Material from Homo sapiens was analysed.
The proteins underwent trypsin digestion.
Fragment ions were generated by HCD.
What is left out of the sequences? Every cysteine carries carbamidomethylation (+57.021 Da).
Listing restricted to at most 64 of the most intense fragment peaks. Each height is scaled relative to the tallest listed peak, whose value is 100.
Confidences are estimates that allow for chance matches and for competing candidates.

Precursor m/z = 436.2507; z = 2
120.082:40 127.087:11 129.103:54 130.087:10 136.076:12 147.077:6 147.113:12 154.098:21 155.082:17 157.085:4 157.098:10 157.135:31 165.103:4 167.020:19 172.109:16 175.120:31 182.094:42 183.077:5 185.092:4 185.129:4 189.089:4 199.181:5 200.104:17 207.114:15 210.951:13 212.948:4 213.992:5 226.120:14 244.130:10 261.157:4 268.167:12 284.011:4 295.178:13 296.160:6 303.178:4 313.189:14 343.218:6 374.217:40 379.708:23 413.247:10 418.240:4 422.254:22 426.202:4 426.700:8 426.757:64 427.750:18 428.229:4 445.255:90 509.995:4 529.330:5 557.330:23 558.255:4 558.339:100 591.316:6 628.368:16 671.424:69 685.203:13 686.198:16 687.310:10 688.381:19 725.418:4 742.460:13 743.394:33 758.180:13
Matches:
  QAILAAQR picked at isotope +1 (90%)
Calculated mass: 869.5083 Da
Cleavages seen: 7 of 7
Source protein: Endothelial differentiation-related factor 1 (EDF1, O60869)
Residues: 26-33
Species: Homo sapiens
Observed mass: 870.487 Da (M+1 peak)
Stretches of unproven order: none
What each peak is:
* 157.14 = int AI-CO
* 172.11 = a2
* 175.12 = y1
* 182.09 = b2-H2O
* 183.08 = b2-NH3
* 185.13 = int AI
* 200.10 = b2
* 295.18 = b3-H2O
* 296.16 = b3-NH3
* 303.18 = y2
* 313.19 = b3
* 374.22 = y3
* 426.76 = precursor-H2O++
* 428.23 = y4-NH3
* 445.26 = y4
* 558.34 = y5
* 671.42 = y6
* 742.46 = y7